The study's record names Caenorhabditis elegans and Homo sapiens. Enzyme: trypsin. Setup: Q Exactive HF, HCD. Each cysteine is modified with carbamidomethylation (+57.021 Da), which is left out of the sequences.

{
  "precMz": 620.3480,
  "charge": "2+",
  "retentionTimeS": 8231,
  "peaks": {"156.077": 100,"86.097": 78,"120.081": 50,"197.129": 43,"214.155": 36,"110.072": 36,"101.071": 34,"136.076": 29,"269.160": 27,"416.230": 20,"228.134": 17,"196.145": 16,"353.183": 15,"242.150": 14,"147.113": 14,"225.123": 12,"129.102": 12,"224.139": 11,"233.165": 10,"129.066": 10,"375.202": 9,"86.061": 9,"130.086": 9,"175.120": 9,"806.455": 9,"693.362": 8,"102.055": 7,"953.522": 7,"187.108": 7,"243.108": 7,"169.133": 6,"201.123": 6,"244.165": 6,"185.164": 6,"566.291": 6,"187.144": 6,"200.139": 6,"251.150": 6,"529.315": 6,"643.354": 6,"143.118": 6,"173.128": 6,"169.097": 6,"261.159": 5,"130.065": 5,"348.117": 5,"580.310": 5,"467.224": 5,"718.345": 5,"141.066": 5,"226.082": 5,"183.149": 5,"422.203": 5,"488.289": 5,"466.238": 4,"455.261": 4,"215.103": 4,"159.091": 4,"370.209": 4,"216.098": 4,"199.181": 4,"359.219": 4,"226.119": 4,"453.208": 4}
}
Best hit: QLQNLNIFLH (99%)
Modifications: none
Elemental formula: C57H90N16O15
Calculated mass: 1238.6772 Da
Error: +3.5 ppm
Backbone bonds with an ion: 7 of 9
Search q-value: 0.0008
Protein's organism: Caenorhabditis elegans
Peak annotations: 86.097 is L/I immonium, 101.071 is a1, 110.072 is H immonium, 120.081 is F immonium, 156.077 is y1, 200.139 is internal-NL-CO, 214.155 is a2, 224.139 is b2-H2O, 225.123 is b2-NH3, 228.134 is internal-NL, 233.165 is internal-IF-CO, 242.150 is b2, 243.108 is internal-QN, 251.150 is y2-H2O, 261.159 is internal-IF, 269.160 is y2, 353.183 is b3-NH3, 370.209 is b3, 375.202 is internal-NIF, 416.230 is y3, 455.261 is internal-NLNI, 466.238 is b4-H2O, 467.224 is b4-NH3, 488.289 is internal-LNIF, 529.315 is y4, 580.310 is b5-NH3, 643.354 is y5, 806.455 is b7-H2O, 953.522 is b8-H2O